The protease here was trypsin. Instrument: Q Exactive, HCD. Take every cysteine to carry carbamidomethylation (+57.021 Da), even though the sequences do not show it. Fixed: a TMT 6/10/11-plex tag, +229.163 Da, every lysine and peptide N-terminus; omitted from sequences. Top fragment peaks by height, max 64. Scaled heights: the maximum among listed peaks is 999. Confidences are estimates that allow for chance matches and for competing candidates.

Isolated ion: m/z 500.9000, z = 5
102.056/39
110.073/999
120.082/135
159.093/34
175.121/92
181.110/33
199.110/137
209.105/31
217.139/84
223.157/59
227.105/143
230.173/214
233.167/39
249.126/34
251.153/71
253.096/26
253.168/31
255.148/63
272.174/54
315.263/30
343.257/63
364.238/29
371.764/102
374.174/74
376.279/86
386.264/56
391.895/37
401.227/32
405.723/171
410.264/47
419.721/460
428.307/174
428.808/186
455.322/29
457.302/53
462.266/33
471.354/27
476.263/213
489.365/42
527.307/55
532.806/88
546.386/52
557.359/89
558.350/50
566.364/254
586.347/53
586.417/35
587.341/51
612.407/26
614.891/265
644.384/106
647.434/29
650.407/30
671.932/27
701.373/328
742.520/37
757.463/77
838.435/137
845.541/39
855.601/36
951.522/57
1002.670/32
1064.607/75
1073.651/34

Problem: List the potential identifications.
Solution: LNEDHLLHAPEFIIKPR
Confidence in the match: 0.99

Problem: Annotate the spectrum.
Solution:
m/z 175.121: y1+
m/z 272.174: y2+
m/z 742.520: y4+
m/z 371.764: y4++
m/z 855.601: y5+
m/z 428.307: y5++
m/z 1002.670: y6+
m/z 566.364: y7++
m/z 614.891: y8++
m/z 410.264: y8+++
m/z 650.407: y9++
m/z 343.257: b1+
m/z 457.302: b2+
m/z 586.347: b3+
m/z 701.373: b4+
m/z 838.435: b5+
m/z 419.721: b5++
m/z 951.522: b6+
m/z 476.263: b6++
m/z 1064.607: b7+
m/z 532.806: b7++
m/z 401.227: b8+++
m/z 255.148: y2-NH3+
m/z 612.407: y3-NH3+
m/z 557.359: y7-H2O++
m/z 315.263: a1+
m/z 558.350: a3+
m/z 181.110: internal HA-CO
m/z 199.110: internal PE-CO
m/z 209.105: internal HA
m/z 223.157: internal HL-CO
m/z 227.105: internal PE
m/z 251.153: internal HL
m/z 253.096: internal DH
m/z 364.238: internal HLL
m/z 374.174: internal PEF
m/z 455.322: internal KP
m/z 471.354: internal IK
m/z 102.056: imm. E
m/z 110.073: imm. H
m/z 120.082: imm. F
m/z 230.173: tag ion
m/z 428.808: y5++ iso1